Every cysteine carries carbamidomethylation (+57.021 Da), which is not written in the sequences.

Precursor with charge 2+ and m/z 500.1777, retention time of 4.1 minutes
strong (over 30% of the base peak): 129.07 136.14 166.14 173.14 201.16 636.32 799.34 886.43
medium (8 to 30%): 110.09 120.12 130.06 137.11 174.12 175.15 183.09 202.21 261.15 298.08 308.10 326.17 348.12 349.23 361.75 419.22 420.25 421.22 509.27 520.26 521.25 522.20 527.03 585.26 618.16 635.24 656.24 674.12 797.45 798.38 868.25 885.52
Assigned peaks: 166.14 = y1 +M[Oxidation], 326.17 = y2 +C, 298.08 = b2 +HC, 527.03 = b4 +QT, 674.12 = b5 +F, 308.10 = y2-H2O, 509.27 = b4-H2O, 656.24 = b5-H2O, 120.12 = imm F
Ranking:
1. HCQTFCM[Oxidation]: 90%
Mass error: +0.0 ppm
Bonds covered: 4 of 6
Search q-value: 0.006
Observed mass: 998.341 Da

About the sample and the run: Cleaved with trypsin. Analysis was carried out on Orbitrap Fusion Lumos. Fragment m/z values are accurate only to about 0.5.